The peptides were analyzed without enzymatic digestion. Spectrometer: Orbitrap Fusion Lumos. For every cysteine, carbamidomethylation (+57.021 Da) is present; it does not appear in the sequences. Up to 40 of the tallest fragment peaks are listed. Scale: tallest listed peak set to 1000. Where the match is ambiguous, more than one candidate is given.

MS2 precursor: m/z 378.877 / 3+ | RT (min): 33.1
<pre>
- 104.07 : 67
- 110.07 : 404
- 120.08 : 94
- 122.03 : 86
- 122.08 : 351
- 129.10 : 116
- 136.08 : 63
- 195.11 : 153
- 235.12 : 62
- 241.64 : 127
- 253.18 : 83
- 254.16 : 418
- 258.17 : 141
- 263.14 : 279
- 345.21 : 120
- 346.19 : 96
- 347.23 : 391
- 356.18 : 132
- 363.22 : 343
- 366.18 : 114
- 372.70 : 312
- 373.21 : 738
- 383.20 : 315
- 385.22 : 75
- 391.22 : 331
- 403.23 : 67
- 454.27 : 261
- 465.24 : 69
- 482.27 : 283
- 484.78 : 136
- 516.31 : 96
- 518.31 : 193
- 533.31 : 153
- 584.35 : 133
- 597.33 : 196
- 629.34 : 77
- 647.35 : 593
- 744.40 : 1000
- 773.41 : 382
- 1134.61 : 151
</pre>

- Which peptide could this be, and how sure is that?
  RPHPERVPF
Conf.: 99%

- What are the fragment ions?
  263.14 [y2]; 518.31 [y4]; 647.35 [y5]; 744.40 [y6]; 372.70 [y6^2+]; 254.16 [b2]; 391.22 [b3]; 773.41 [b6]; 629.34 [y5-H2O]; 363.22 [a3]; 1134.61 [precursor]; 235.12 [int. PH]; 383.20 [int. PER]; 385.22 [int. ERV]; 482.27 [int. PERV]; 110.07 [imm. H]; 120.08 [imm. F]

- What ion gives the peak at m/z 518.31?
  m/z 518.31, ion y4, the last 4 residues (RVPF), charge 1+.

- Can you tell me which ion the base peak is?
  The ion y6 accounts for m/z 744.40: the last 6 residues (PERVPF), charge 1+.